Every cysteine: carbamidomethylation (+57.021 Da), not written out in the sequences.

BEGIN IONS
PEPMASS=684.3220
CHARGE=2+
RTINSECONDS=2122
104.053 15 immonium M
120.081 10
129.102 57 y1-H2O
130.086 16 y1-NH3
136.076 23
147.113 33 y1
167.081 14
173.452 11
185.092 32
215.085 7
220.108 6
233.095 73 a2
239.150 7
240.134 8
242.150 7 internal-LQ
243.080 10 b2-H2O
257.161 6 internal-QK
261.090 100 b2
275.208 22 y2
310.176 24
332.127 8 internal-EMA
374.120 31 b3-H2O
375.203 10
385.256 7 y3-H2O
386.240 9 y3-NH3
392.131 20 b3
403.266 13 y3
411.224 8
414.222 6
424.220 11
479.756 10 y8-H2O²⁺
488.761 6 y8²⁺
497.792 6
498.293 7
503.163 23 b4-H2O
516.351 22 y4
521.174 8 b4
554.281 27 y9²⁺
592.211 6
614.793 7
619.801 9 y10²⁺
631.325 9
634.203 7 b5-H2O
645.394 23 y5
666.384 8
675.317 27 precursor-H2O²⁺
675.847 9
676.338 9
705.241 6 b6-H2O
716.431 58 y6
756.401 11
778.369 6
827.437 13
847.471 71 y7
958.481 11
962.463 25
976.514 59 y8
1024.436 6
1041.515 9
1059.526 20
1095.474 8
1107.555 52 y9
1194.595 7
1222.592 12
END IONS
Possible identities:
#1 EMMEMAELQKK	99%
Monoisotopic mass: 1366.6295 Da | Precursor mass error: -0.0 ppm | Share of listed intensity explained: 70% | Bond coverage: 10 of 10 | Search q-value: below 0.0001 | Source protein: Periplasmic thioredoxin domain-containing protein (SMUL_2918, A0AA86AP81) | Residues: 93-103 | Species: Sulfurospirillum multivorans | Measured neutral mass: 1366.629 Da

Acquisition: Species in the dataset: Sulfurospirillum multivorans and Sulfurospirillum cavolei NBRC 109482. The sample: material: cells; extract: crude extract, short SDS gel cleanup. Proteolytic enzyme: trypsin. Mass spectrometer Orbitrap Fusion, fragmentation HCD.